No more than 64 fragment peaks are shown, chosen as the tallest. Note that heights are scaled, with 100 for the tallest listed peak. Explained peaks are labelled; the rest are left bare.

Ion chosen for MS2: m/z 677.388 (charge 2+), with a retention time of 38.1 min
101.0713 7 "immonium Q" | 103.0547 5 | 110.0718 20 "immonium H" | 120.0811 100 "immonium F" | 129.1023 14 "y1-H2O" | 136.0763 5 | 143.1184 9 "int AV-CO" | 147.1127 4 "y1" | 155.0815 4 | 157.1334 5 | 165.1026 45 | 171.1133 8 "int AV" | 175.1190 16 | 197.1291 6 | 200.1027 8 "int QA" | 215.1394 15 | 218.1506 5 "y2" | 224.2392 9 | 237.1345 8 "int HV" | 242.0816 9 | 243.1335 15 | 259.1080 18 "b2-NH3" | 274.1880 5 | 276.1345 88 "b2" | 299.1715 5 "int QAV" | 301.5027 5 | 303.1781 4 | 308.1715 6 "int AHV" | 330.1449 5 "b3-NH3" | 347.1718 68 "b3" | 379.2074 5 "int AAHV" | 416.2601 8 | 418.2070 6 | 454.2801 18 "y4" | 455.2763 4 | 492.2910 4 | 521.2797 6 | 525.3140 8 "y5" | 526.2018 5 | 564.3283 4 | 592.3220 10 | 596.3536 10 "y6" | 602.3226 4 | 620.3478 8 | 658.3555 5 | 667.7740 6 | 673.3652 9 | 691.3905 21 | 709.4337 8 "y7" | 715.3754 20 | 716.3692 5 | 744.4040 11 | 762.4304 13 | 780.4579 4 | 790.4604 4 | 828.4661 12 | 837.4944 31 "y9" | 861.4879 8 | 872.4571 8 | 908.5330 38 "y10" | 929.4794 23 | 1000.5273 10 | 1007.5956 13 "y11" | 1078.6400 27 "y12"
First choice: FQAVAGALAAHVAK - very high, 99%
Monoisotopic mass: 1352.7565 Da
Residues the ladder does not order: F1-Q2, G6-A7, H11-V12
Apparently also in the isolation window: ELLAGGAAAADVAAR/2 at m/z 678.37, with y1 175.1190, b2 243.1335, y4 416.2601, y6 602.3226, y7 673.3652, y8 744.4040, y10 872.4571, y11 929.4794

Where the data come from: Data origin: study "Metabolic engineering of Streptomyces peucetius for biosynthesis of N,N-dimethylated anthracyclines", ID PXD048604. Sample: Streptomyces peucetius subsp. caesius. For digestion, trypsin was used. Instrument: Q Exactive HF (fragmentation by HCD).